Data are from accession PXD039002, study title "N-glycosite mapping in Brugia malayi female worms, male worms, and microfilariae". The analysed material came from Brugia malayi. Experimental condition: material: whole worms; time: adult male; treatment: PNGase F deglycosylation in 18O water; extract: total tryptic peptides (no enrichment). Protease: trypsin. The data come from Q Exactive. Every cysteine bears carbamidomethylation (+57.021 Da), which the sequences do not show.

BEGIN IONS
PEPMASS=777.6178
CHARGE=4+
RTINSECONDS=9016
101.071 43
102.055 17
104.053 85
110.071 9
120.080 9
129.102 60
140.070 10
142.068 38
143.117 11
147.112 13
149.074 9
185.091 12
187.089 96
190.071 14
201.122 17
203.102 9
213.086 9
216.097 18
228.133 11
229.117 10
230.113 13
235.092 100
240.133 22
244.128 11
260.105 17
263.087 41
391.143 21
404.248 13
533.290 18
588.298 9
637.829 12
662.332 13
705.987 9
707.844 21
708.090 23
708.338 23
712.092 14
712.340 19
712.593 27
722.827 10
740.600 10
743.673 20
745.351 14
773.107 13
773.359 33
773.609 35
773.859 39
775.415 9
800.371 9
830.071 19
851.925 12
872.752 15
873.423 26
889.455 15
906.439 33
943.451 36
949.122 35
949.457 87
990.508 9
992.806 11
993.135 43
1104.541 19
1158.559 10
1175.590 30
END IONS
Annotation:
101.071,immonium Q
102.055,immonium E
104.053,immonium M
129.102,y1-H2O
147.112,y1
235.092,a2
263.087,b2
391.143,b3
404.248,y3
533.290,y4
588.298,y10^2
637.829,y11^2
662.332,y5
712.092,y25^4
712.340,y25^4 M+1
712.593,y25^4 M+2
773.107,prec-H2O^4
773.359,prec-NH3^4
773.609,prec-NH3^4 M+1
773.859,prec-NH3^4 M+2
775.415,y6
851.925,y15^2
872.752,y23^3
889.455,y7
906.439,y24^3
949.122,y25^3
949.457,y25^3 M+1
990.508,y8
992.806,y26^3
1104.541,y9
1158.559,y10-NH3
1175.590,y10
Call: MMQTENDLDKAQEDLAVANTNLEEKEK
Est. probability: 0.99
Chemical formula: C127H211N35O51S2; Calculated monoisotopic mass: 3106.4435 Da; Matched intensity: 60%; Bond coverage: 15 of 26; Neutral mass: 3106.442 Da